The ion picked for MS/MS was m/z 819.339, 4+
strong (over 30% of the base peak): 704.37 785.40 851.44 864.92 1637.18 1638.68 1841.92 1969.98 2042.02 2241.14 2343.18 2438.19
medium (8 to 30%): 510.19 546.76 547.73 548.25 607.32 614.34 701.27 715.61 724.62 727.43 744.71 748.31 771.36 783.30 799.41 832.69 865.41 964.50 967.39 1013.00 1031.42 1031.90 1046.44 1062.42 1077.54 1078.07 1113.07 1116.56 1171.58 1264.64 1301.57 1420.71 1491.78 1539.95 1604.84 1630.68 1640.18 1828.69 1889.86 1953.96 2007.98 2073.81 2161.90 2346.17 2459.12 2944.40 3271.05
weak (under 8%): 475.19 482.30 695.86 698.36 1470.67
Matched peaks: y6 698.36, y18^2 1031.42, b4 510.19, b6 +C(cam)L 783.30, b8 +PS 967.39, b8-H2O^2 475.19
Peptide call: HDQEC(cam)LPSFVTTENC(cam)PFAASSC(cam)YSSTLK and a calcium ion in place of two protons (+37.947 Da), position not fixed by the fragments
How sure: low, 40%
Next best: none of these - low, 60%

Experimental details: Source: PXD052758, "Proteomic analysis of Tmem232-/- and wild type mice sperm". The sample under study is from Mus musculus. Sample details: material: sperm from caudal epididymis; time: 8 weeks old; multiplexed genotypes: Tmem232 knockout and wild type. Protease: trypsin. Tandem mass spectra were obtained on timsTOF Pro. Multiply charged fragments may be listed at their singly charged m/z, since the data were charge-deconvoluted.